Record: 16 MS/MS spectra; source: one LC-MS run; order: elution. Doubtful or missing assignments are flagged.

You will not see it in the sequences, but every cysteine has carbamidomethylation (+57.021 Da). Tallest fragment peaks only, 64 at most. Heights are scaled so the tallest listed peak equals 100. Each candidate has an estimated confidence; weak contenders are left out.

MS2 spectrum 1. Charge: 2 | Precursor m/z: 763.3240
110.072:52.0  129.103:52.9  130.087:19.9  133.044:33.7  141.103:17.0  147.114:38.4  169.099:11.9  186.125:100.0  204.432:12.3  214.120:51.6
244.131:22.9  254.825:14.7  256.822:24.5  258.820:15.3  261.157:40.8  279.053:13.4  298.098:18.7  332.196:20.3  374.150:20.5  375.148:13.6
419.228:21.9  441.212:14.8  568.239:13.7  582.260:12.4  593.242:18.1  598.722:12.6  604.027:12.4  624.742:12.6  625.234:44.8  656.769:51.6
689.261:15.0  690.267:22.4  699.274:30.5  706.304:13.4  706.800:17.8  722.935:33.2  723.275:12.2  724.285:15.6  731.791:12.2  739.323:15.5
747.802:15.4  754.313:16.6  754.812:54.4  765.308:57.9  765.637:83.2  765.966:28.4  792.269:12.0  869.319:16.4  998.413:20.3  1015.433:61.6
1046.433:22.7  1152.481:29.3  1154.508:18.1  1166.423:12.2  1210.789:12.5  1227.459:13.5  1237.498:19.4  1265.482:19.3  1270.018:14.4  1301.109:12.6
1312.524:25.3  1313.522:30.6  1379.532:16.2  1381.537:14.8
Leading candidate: NVCHGSDSVESANK with a sodium ion in place of a proton (+21.982 Da); the site is not settled
Probability correct: 0.90
Lower-ranked matches: none found
Ions assigned: 110.072 is imm. H, 129.103 is y1-H2O, 130.087 is y1-NH3, 133.044 is imm. C(cam), 147.114 is y1, 186.125 is a2, 214.120 is b2, 244.131 is y2-NH3, 261.157 is y2, 298.098 is int(CH), 332.196 is y3, 374.150 is b3, 419.228 is y4, 568.239 is b5, 624.742 is b12-NH3++, 656.769 is y12++, 690.267 is b13++, 706.304 is y13++, 706.800 is y13++ M+1, 754.313 is prec-H2O++, 754.812 is prec-NH3++, 792.269 is b7, 998.413 is y10-NH3, 1015.433 is y10, 1152.481 is y11, 1237.498 is a12, 1265.482 is b12, 1312.524 is y12, 1313.522 is y12 M+1, 1379.532 is b13

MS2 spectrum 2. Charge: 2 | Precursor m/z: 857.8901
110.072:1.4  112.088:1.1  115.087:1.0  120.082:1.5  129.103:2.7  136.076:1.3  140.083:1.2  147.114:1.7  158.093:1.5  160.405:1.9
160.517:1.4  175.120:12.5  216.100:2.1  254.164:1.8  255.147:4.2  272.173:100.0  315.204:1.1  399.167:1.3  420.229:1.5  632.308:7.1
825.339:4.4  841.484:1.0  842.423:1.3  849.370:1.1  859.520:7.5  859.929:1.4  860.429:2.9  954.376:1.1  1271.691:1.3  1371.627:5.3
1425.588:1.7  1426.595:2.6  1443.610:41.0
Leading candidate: no reliable match

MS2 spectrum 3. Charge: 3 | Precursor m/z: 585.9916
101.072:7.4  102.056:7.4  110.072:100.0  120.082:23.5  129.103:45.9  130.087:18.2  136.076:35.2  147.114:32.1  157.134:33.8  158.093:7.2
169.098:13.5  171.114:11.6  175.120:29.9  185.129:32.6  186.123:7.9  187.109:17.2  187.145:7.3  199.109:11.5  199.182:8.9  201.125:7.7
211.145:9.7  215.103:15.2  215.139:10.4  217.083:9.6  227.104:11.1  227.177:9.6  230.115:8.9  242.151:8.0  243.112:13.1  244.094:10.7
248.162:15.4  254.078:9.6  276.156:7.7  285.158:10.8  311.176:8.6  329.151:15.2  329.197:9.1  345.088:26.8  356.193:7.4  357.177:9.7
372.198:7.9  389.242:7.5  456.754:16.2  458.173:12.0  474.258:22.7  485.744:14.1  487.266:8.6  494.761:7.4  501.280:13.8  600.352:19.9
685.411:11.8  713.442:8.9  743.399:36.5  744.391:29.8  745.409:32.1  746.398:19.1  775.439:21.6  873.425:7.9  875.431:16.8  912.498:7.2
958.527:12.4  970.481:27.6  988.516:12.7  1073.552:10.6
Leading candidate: KADFVTLHVPATPETK with an M+2 precursor
Probability correct: 0.90
Lower-ranked matches: none found
Ions assigned: 102.056 is imm. E, 110.072 is imm. H, 120.082 is imm. F, 129.103 is y1-H2O, 130.087 is y1-NH3, 147.114 is y1, 248.162 is y2, 456.754 is b8++, 474.258 is y4, 743.399 is y7, 775.439 is b7, 912.498 is b8

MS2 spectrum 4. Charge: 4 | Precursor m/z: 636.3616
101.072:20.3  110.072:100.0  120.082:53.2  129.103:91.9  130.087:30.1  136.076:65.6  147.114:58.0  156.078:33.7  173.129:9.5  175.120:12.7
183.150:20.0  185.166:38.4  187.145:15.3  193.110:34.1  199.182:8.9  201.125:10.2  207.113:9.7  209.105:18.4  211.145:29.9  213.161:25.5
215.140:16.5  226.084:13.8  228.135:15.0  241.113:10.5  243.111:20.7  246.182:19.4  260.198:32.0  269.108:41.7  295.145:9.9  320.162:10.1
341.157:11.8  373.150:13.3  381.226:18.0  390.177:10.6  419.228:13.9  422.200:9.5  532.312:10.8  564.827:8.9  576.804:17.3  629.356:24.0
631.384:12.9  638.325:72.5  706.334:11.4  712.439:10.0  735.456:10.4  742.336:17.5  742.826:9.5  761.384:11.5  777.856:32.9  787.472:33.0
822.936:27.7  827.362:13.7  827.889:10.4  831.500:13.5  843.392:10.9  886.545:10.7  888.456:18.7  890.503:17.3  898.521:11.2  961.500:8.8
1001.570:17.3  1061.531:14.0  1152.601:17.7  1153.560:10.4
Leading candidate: INQPLIESGKPLVPIVHCSAGVGR with an M+1 precursor
Probability correct: 0.60
Lower-ranked matches: none found
Ions assigned: 101.072 is imm. Q, 110.072 is imm. H, 175.120 is y1, 228.135 is b2, 422.200 is y8++, 576.804 is y11++, 706.334 is y7, 843.392 is y8, 1152.601 is y11

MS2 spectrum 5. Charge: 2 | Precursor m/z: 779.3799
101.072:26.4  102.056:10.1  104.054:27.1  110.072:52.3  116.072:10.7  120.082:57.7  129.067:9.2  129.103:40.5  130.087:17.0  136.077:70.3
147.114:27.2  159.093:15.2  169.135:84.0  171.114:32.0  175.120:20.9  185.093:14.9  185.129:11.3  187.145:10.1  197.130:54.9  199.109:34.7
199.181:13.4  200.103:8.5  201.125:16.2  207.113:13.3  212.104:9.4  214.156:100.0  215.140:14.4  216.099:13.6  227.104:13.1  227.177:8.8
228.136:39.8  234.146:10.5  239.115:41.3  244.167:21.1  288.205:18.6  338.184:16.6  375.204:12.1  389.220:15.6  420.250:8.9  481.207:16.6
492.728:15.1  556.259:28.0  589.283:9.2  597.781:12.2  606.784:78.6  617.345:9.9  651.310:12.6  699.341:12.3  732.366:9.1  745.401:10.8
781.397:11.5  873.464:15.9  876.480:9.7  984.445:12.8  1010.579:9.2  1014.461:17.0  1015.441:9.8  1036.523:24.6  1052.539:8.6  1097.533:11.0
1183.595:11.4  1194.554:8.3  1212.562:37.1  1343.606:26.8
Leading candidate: TPSFEGIHDIDMPV
Probability correct: 0.50
Lower-ranked matches: none found
Ions assigned: 102.056 is imm. E, 104.054 is imm. M, 110.072 is imm. H, 120.082 is imm. F, 171.114 is a2, 197.130 is y2-H2O, 199.109 is b2, 215.140 is y2, 481.207 is int(HDID), 492.728 is b9++, 597.781 is b11-H2O++, 606.784 is b11++, 732.366 is b7, 984.445 is b9, 1097.533 is b10, 1194.554 is b11-H2O, 1212.562 is b11, 1343.606 is b12

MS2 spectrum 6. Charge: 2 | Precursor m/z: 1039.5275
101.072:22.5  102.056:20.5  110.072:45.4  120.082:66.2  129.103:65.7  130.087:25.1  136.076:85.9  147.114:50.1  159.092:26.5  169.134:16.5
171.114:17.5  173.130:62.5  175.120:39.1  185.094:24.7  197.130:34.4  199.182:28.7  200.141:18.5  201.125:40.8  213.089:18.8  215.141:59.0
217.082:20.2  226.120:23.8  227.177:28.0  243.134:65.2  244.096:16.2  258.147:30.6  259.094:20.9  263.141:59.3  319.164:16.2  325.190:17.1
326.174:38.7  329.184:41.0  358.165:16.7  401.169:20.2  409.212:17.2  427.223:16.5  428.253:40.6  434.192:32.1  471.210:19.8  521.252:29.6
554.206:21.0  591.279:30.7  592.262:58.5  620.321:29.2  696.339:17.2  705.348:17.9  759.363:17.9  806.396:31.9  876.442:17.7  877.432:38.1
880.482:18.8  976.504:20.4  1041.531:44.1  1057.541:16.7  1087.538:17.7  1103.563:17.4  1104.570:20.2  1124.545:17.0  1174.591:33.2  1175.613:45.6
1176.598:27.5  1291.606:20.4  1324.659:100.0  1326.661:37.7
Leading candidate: EITTSEEIAQVATISAN(deam)GDK
Probability correct: 0.85
Lower-ranked matches: none found
Ions assigned: 101.072 is imm. Q, 102.056 is a1, 129.103 is y1-H2O, 130.087 is y1-NH3, 147.114 is y1, 215.141 is a2, 243.134 is b2, 244.096 is int(AN(deam)G), 319.164 is y3, 326.174 is b3-H2O, 427.223 is b4-H2O, 434.192 is y4, 592.262 is y6, 705.348 is y7, 806.396 is y8, 877.432 is y9, 976.504 is y10, 1087.538 is y11-NH3, 1104.570 is y11

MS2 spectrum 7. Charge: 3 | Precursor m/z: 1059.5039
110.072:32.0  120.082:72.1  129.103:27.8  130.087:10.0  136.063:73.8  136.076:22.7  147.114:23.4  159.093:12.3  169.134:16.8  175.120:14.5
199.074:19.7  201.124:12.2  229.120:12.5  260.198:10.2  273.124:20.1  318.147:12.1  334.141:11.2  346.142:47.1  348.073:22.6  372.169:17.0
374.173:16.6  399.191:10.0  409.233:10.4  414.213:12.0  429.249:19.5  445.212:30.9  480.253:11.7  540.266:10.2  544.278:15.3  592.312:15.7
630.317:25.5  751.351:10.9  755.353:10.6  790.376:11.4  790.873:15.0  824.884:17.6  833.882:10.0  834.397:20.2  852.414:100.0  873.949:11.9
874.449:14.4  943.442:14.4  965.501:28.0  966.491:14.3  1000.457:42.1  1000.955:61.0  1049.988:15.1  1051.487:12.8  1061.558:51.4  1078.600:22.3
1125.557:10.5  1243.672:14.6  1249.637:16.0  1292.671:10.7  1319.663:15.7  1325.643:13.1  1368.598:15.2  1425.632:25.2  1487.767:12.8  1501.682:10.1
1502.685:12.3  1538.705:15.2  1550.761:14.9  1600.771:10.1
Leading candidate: KASDLDPNDYDIFFGSAGHGTLFDYPNAK with an M+1 precursor
Probability correct: 0.60
Lower-ranked matches: none found
Ions assigned: 110.072 is imm. H, 120.082 is imm. F, 129.103 is y1-H2O, 130.087 is y1-NH3, 136.076 is imm. Y, 147.114 is y1, 201.124 is y2-NH3, 429.249 is y4, 592.312 is y5, 630.317 is b6, 1125.557 is y10, 1319.663 is y12

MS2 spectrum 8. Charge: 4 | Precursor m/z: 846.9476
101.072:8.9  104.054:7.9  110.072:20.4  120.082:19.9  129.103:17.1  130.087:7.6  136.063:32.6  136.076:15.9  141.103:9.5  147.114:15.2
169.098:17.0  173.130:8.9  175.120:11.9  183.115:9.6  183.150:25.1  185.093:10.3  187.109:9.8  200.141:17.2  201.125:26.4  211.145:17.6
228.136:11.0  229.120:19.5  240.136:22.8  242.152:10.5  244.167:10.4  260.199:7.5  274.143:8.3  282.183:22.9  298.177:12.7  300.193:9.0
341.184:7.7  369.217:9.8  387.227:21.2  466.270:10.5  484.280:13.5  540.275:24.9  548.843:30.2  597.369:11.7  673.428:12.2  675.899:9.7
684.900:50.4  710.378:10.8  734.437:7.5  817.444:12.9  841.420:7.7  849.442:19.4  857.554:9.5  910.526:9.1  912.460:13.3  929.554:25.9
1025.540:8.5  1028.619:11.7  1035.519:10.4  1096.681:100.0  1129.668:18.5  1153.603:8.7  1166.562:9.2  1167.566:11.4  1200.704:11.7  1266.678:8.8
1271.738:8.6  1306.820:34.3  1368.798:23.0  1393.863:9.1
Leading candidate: LQVEHPTTEMVTGVNLPAAQLQIAMGIPMHR with an M+2 precursor
Probability correct: 0.85
Lower-ranked matches: none found
Ions assigned: 101.072 is imm. Q, 104.054 is imm. M, 110.072 is imm. H, 175.120 is y1, 242.152 is b2, 540.275 is y4, 710.378 is y6, 817.444 is y15++, 841.420 is y7, 912.460 is y8, 1025.540 is y9, 1035.519 is b9, 1153.603 is y10, 1166.562 is b10, 1167.566 is b10 M+1, 1266.678 is y11

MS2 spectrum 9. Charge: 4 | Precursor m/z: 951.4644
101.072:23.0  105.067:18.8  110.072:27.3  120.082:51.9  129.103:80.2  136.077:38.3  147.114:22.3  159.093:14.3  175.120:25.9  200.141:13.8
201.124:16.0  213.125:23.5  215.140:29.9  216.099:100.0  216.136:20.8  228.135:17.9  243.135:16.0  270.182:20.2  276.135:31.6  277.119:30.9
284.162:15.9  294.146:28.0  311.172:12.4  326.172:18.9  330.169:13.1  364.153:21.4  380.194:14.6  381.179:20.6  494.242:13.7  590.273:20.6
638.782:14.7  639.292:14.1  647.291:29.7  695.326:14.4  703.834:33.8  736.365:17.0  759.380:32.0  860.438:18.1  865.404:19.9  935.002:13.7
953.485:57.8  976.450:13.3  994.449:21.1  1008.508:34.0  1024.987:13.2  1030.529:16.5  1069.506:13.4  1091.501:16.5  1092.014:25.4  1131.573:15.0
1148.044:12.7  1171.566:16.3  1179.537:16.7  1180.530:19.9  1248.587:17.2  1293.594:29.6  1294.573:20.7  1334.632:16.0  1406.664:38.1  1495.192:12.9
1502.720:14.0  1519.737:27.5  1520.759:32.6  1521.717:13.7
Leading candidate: SKLESLGTPGTWNHITEQTGMFSFTGLTPQMVER with a sodium ion in place of a proton (+21.982 Da); the site is not settled
Probability correct: 0.40
Lower-ranked matches: none found
Ions assigned: 101.072 is imm. Q, 110.072 is imm. H, 120.082 is imm. F, 159.093 is imm. W, 175.120 is y1, 216.136 is b2, 330.169 is int(LES), 380.194 is y6++, 759.380 is y6, 860.438 is y7, 953.485 is b10-NH3, 1030.529 is y9, 1091.501 is y19++, 1131.573 is y10, 1148.044 is y20++, 1406.664 is b26-H2O++

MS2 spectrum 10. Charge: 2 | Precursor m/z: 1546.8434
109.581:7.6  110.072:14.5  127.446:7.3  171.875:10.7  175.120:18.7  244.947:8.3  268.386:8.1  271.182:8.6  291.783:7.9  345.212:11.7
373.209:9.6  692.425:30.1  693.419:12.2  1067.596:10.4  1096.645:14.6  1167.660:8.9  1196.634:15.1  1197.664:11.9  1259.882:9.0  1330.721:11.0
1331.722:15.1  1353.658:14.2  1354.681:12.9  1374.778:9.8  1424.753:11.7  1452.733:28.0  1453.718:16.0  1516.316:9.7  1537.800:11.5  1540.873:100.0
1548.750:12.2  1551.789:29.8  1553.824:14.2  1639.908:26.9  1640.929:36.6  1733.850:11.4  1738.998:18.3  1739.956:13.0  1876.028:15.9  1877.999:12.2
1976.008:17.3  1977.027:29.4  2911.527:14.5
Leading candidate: TTGIVLDSGDGVTHVVPIYAGFSLPHGILR with an M+1 precursor
Probability correct: 0.90
Lower-ranked matches: none found
Ions assigned: 110.072 is imm. H, 175.120 is y1, 345.212 is a4, 373.209 is b4, 692.425 is y6, 1096.645 is y10, 1167.660 is y11, 1196.634 is y23++, 1330.721 is y12, 1331.722 is y12 M+1, 1353.658 is b14, 1452.733 is b15, 1537.800 is prec-NH3++, 1540.873 is y14, 1551.789 is b16, 1639.908 is y15, 1738.998 is y16, 1876.028 is y17

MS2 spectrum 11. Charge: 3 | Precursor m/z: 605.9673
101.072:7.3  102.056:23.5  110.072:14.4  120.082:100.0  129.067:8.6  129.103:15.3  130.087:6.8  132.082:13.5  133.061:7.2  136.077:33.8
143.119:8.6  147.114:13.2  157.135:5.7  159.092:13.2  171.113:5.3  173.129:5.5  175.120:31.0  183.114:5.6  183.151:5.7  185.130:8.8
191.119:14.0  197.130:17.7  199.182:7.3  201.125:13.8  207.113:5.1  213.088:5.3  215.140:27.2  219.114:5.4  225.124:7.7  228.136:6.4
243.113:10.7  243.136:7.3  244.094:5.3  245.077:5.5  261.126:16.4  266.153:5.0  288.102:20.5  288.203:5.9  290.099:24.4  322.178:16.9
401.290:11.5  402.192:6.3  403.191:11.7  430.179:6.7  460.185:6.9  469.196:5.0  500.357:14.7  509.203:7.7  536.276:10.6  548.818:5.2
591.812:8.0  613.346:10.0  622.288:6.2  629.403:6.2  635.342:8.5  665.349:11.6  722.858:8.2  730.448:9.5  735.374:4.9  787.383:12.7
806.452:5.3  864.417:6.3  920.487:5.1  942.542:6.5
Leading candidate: ELEDFAFPDTEVILR with a sodium ion in place of a proton (+21.982 Da); the site is not settled
Probability correct: 0.90
Lower-ranked matches: none found
Ions assigned: 102.056 is a1, 120.082 is imm. F, 175.120 is y1, 215.140 is a2, 225.124 is b2-H2O, 243.136 is b2, 288.203 is y2, 401.290 is y3, 469.196 is b4-H2O, 500.357 is y4, 591.812 is y10++, 629.403 is y5, 665.349 is y11++, 722.858 is y12++, 730.448 is y6, 787.383 is y13++

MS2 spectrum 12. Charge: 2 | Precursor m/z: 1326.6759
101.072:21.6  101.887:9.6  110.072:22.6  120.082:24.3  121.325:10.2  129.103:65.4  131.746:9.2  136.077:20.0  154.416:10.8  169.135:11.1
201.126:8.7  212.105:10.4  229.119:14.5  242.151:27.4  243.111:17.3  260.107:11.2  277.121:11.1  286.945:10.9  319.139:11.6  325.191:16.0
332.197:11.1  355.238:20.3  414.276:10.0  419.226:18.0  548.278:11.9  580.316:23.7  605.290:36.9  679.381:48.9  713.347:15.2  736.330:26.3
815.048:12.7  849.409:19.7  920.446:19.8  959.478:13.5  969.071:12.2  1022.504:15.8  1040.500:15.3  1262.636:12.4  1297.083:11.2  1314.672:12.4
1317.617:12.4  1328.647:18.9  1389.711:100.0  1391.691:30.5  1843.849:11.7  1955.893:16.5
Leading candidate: QLLQNVSGYCVPGTLTALMGESGAGK with an M+1 precursor
Probability correct: 0.90
Lower-ranked matches: none found
Ions assigned: 101.072 is a1, 129.103 is y1-H2O, 136.077 is imm. Y, 242.151 is b2, 243.111 is int(QN), 260.107 is int(CV), 332.197 is y4, 355.238 is b3, 419.226 is y5, 548.278 is y6, 580.316 is b5-NH3, 605.290 is y7, 679.381 is b6-NH3, 736.330 is y8, 849.409 is y9, 920.446 is y10, 1262.636 is b11, 1389.711 is y15, 1955.893 is y20

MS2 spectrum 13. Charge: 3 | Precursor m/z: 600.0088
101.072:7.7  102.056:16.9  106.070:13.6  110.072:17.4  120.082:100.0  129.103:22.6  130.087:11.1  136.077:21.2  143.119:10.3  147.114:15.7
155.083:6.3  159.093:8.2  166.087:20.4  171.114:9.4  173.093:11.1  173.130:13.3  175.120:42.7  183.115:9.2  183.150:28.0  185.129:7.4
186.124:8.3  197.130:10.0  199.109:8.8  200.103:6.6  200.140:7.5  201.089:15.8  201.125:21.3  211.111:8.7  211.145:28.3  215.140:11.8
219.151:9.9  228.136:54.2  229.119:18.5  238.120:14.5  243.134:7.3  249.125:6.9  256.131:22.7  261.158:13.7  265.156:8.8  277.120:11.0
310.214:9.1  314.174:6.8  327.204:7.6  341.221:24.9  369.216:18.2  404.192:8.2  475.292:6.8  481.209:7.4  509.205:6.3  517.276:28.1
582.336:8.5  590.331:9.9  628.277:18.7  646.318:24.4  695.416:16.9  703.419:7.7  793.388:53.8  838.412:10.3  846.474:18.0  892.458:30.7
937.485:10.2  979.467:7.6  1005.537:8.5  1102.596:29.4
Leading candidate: INVPTGIPLVFELNDR with an M+1 precursor
Probability correct: 0.99
Lower-ranked matches: none found
Ions assigned: 102.056 is imm. E, 120.082 is imm. F, 143.119 is int(GI-CO), 171.114 is int(GI), 175.120 is y1, 183.150 is int(IP-CO), 197.130 is int(VP), 199.109 is int(PT), 200.140 is a2, 211.111 is b2-NH3, 211.145 is int(IP), 215.140 is int(EL-CO), 228.136 is b2, 238.120 is int(PTG-H2O), 243.134 is int(EL), 249.125 is int(FE-CO), 256.131 is int(PTG), 277.120 is int(FE), 310.214 is int(PLV), 327.204 is b3, 369.216 is int(PTGI), 404.192 is y3, 517.276 is y4, 646.318 is y5, 695.416 is b7, 793.388 is y6, 892.458 is y7, 1005.537 is y8, 1102.596 is y9

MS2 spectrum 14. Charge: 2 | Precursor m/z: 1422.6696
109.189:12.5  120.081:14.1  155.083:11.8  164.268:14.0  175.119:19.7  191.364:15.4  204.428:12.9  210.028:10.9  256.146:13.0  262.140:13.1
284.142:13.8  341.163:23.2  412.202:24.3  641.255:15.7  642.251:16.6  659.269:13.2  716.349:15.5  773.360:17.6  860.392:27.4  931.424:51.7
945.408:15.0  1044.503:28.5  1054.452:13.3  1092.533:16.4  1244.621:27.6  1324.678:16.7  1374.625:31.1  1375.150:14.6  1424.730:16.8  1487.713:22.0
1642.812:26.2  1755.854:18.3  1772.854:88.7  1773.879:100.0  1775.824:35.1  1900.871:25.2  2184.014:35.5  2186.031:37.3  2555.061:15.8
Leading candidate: EATNNEPWGAPSTLMAQIASGTYNYR with an M+2 precursor
Probability correct: 0.90
Lower-ranked matches: none found
Ions assigned: 175.119 is y1, 341.163 is int(PWG), 641.255 is b6-H2O, 659.269 is b6, 716.349 is y5, 773.360 is y6, 860.392 is y7, 931.424 is y8, 1044.503 is y9, 1092.533 is y20++, 1374.625 is y12, 1487.713 is y13, 1755.854 is y16-NH3, 1772.854 is y16, 2184.014 is y20

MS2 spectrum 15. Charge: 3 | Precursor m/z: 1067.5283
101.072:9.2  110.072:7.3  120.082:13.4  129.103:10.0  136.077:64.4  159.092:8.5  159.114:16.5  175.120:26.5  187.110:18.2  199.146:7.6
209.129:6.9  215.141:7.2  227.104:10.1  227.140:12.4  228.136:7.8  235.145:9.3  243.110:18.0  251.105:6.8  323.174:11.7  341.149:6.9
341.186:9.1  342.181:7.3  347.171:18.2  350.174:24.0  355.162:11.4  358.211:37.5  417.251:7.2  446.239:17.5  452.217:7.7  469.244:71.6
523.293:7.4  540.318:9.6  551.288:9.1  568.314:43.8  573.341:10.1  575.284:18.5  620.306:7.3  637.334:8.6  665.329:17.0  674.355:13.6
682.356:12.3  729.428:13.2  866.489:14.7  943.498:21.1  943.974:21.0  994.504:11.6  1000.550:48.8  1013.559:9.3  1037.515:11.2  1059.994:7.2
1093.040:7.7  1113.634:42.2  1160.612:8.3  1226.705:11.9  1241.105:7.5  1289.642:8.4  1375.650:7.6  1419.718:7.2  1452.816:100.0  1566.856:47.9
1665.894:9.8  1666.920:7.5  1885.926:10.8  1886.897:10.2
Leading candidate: SVYVGNVDYQSTPEQLEEFFHGVGVIER with an M+2 precursor
Probability correct: 0.85
Lower-ranked matches: SVYVGNVDYQSTPEQ(deam)LEEFFHGVGVIER with an M+1 precursor, 0.10
The extra dalton could be deamidation or an isotope peak.
Ions assigned, assuming the first: 101.072 is imm. Q, 110.072 is imm. H, 120.082 is imm. F, 136.077 is imm. Y, 159.114 is a2, 175.120 is y1, 187.110 is b2, 209.129 is y3++, 350.174 is b3, 355.162 is int(PEQ), 417.251 is y3, 573.341 is y5, 620.306 is b6, 729.428 is y7, 866.489 is y8, 943.498 is y16++, 1013.559 is y9, 1037.515 is y18++, 1093.040 is y19-NH3++, 1160.612 is y10, 1289.642 is y11, 1375.650 is y24++, 1885.926 is y16

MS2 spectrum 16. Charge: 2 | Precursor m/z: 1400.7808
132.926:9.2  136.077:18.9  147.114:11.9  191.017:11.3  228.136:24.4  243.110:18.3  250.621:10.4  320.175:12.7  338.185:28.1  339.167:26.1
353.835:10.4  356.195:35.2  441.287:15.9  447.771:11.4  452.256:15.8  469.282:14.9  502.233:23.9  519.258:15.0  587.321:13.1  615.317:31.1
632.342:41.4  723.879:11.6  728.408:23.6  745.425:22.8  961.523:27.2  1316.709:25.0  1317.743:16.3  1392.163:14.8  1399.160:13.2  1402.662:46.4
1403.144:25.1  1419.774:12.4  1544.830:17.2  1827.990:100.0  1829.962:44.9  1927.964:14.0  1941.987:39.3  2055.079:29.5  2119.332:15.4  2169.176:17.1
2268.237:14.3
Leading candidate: INAGLYILNPSVIDLIEMRPTSIEK with an M+1 precursor
Probability correct: 0.85
Lower-ranked matches: none found
Ions assigned: 136.077 is imm. Y, 147.114 is y1, 228.136 is b2, 243.110 is int(NAG), 338.185 is b4-H2O, 339.167 is b4-NH3, 356.195 is b4, 441.287 is a5, 452.256 is b5-NH3, 469.282 is b5, 615.317 is b6-NH3, 632.342 is b6, 728.408 is b7-NH3, 745.425 is b7, 961.523 is y8, 1316.709 is y11, 1544.830 is y13, 1827.990 is y16, 2055.079 is y18

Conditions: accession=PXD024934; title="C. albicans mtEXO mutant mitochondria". Sampled organism(s): Candida albicans. Isolated mitochondria; filter-aided sample preparation with trypsin digestion on 30 kDa spin filters; LC-MS/MS on an LTQ Orbitrap Elite. Recorded for this sample: material: isolated mitochondria; extract: FASP trypsin digest. The digest was prepared with trypsin. Which instrument and fragmentation? LTQ Orbitrap Elite and HCD.